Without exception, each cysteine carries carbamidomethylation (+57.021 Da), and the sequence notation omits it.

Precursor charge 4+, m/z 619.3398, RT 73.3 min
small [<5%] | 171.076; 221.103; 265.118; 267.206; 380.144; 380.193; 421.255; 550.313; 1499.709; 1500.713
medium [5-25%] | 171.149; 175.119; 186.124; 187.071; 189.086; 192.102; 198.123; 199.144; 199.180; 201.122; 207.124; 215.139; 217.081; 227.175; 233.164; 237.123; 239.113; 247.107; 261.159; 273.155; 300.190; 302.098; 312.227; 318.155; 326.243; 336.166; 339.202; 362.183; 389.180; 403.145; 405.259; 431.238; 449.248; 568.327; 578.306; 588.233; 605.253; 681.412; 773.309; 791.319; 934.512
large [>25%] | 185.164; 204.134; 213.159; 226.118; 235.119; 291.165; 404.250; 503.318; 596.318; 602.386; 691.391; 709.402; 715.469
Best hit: PHTLFLPQYTDADFILVVLSGK
P(correct): 0.50
Runners-up: PHTIFLPQYTDADFILVVLSGK (confidence 0.50)
Leucine and isoleucine cannot be told apart here.
Neutral mass: 2473.330 Da
Matched peaks, taking the likeliest candidate: 171.149: VV-CO internal | 185.164: LV-CO internal | 186.124: y(2)-H2O | 187.071: DA internal | 189.086: TD-CO internal | 198.123: PQ-CO internal | 199.144: VV internal | 199.180: IL-CO internal | 201.122: LS internal | 204.134: y(2) | 207.124: a(2) | 213.159: LV internal | 215.139: TL internal | 217.081: TD internal | 221.103: HT-H2O internal | 226.118: PQ internal | 227.175: IL internal | 233.164: LF-CO internal | 235.119: b(2) | 237.123: YT-CO internal | 239.113: HT internal | 247.107: YT-H2O internal | 261.159: LF internal | 265.118: YT internal | 273.155: y(3)-H2O | 291.165: y(3) | 300.190: VLS internal | 302.098: DAD internal | 312.227: LVV internal | 318.155: b(3)-H2O | 326.243: ILV internal | 336.166: b(3) | 339.202: LPQ internal | 380.144: YTD internal | 389.180: PQY internal | 403.145: TDAD internal | 404.250: y(4) | 421.255: a(4) | 431.238: b(4)-H2O | 449.248: b(4) | 503.318: y(5) | 568.327: a(5) | 578.306: b(5)-H2O | 596.318: b(5) | 602.386: y(6) | 605.253: PQYTD internal | 691.391: b(6)-H2O | 709.402: b(6) | 715.469: y(7) | 934.512: b(8) | 1499.709: b(13) | 1500.713: b(13)+i

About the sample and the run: Proteolysis: trypsin. Which fragmentation method? HCD.